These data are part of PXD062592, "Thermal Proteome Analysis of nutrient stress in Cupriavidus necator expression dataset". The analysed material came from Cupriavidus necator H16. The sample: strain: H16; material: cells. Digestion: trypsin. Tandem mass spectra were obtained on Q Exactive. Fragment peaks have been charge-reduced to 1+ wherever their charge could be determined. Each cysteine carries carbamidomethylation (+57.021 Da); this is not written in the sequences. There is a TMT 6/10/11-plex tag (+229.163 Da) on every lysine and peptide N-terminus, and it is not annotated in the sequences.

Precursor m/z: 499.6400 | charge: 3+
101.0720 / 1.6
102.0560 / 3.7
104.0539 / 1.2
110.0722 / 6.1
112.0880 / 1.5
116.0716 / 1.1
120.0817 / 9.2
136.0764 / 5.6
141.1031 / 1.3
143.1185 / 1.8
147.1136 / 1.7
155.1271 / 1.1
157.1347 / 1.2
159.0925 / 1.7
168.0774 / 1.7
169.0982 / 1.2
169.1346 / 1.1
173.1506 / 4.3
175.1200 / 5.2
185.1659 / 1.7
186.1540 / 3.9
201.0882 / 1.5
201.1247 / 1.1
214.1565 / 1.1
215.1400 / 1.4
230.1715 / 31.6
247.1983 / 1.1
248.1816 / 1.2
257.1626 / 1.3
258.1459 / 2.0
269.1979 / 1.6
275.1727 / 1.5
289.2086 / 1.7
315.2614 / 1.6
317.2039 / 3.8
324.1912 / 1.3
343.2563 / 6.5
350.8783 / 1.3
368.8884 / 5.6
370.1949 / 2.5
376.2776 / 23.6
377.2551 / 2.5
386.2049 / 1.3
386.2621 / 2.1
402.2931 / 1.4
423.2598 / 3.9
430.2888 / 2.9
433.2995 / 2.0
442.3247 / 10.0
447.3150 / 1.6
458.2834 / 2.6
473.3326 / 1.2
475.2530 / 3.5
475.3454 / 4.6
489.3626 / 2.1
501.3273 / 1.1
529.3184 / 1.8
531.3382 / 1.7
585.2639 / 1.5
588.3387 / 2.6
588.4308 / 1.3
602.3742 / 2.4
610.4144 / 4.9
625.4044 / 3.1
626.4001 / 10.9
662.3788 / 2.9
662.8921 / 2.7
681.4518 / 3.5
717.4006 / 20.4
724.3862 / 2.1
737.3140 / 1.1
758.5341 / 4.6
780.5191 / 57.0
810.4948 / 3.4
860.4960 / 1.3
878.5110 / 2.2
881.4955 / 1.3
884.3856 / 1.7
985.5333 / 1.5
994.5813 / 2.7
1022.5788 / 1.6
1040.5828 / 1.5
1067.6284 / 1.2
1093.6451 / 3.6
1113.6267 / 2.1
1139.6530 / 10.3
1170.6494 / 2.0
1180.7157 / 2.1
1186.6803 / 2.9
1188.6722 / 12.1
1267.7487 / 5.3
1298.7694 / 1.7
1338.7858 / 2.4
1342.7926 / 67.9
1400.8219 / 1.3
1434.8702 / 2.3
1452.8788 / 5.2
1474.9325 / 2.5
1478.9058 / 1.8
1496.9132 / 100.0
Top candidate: unassigned
Observed mass: 1495.898 Da